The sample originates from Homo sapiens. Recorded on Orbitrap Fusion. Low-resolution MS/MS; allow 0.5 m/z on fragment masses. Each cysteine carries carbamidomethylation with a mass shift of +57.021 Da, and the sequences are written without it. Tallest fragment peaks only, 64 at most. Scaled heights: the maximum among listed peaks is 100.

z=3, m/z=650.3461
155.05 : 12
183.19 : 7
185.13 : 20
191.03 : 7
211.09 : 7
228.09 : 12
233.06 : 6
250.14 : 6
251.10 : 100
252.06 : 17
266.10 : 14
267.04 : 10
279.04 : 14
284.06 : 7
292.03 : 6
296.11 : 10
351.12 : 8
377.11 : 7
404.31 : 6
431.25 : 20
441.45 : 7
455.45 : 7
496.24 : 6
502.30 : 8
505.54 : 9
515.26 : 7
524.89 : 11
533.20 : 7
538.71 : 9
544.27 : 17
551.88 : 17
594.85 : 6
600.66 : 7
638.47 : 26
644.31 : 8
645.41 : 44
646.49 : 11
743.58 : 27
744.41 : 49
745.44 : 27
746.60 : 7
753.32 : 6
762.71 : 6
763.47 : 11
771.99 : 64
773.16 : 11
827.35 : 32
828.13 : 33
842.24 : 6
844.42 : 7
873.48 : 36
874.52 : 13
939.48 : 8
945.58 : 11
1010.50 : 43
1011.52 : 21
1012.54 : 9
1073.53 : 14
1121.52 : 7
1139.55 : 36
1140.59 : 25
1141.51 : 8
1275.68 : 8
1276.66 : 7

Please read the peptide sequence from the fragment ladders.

For precursor m/z 650.3461 and charge 3+: neutral mass 1948.016 Da.

Reading the y ions from the C-terminus, with water plus a proton (19.018) as the start:
y? 185.13: +166.11 = a gap (residues unknown)
y? 284.06: +98.93 = V
y? 431.25: +147.19 = F
y? 544.27: +113.02 = L/I
y? 645.41: +101.14 = T
y? 744.41: +99.00 = V
y? 873.48: +129.07 = E
y? 1010.50: +137.02 = H
y? 1139.55: +129.05 = E
y? 1275.68: +136.13 = a gap (residues unknown)
From the final y ion to the full peptide (MH+): 673.34 = a gap (residues unknown)

b series, read from the N-terminus, starting from a proton (1.007):
b2 279.04: +278.03 = a gap (could be D + Y, or F + M, or M + M(+15.99), in either order)
b? 939.48: +660.44 = a gap (residues unknown)

Between the cleavages of b 279.04 and y 1275.68, by the precursor mass: 395.31 = a gap (residues unknown)

These steps get as far as (278.03 Da)(395.31 Da)(136.13 Da)EHEVTLFV(166.11 Da), leaving the gaps open. Read L as L or I.

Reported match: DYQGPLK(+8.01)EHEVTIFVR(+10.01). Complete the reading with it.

The gap of 278.03 is DY, calculated 278.090.
The gap of 395.31 is QGPL, calculated 395.217.
The gap of 136.13 is K(+8.01), calculated 136.109.
The gap of 166.11 is R(+10.01), calculated 166.109.
The peptide's calculated mass is 1948.017 Da.

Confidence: confident
Peak assignments: y1 at 185.13 | a2 at 251.10 | y2-H2O at 266.10 | b2 at 279.04 | y2 at 284.06 | y3 at 431.25 | y13^3+ at 515.26 | a5 at 533.20 | b9^2+ at 538.71 | y4 at 544.27 | y10^2+ at 638.47 | y5 at 645.41 | y5 isotope at 646.49 | y12^2+ at 743.58 | y6 at 744.41 | y6 isotope at 745.44 | y13^2+ at 771.99 | y7 at 873.48 | y7 isotope at 874.52 | b8 at 939.48 | y8 at 1010.50 | y8 isotope at 1011.52 | y9-H2O at 1121.52 | y9 at 1139.55 | y9 isotope at 1140.59 | y10 at 1275.68 | y10 isotope at 1276.66